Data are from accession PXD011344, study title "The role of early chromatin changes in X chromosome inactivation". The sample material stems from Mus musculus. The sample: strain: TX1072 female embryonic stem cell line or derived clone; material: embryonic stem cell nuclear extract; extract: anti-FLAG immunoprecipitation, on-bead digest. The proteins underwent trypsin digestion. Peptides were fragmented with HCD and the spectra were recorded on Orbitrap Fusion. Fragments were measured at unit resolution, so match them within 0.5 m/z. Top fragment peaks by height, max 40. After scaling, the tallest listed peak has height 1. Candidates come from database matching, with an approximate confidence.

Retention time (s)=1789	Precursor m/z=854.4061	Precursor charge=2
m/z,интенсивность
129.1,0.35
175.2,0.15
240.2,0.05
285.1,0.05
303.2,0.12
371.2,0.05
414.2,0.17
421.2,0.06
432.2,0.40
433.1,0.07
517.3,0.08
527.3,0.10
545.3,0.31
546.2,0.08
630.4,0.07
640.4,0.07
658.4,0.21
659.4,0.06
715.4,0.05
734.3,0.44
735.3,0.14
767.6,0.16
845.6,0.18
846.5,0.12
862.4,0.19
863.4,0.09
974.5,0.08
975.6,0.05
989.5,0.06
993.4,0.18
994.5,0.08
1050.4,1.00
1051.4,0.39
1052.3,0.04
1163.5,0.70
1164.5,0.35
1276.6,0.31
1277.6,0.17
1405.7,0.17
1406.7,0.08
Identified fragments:
421.2  y(3) +MDR
734.3  y(6) +PSE
862.4  y(7) +Q
993.4  y(8) +M
1050.4  y(9) +G
1163.5  y(10) +L
1276.6  y(11) +I
1405.7  y(12) +E
303.2  b(3) +SSK
432.2  b(4) +E
545.3  b(5) +I
658.4  b(6) +L
715.4  b(7) +G
974.5  b(9) +MQ
285.1  b(3)-H2O
414.2  b(4)-H2O
527.3  b(5)-H2O
640.4  b(6)-H2O
517.3  a(5)
630.4  a(6)
175.2  y(1) or b(2)
767.6  y(13) 2+ or b(14) 2+
845.6  p-H2O 2+
433.1  b(4) 13C
546.2  b(5) 13C
659.4  b(6) 13C
735.3  y(6) 13C
863.4  y(7) 13C
994.5  y(8) 13C
1051.4  y(9) 13C
1164.5  y(10) 13C
1277.6  y(11) 13C
1406.7  y(12) 13C
Ranked matches:
#1 SSKEILGMQPSEMDR (confidence 0.99)
Mods: none
Calculated monoisotopic mass: 1706.7968 Da
Precursor mass error: +0.5 ppm
Matched intensity: 90%
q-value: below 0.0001
Residues the ladder does not order: S1-K3, P10-E12, M13-R15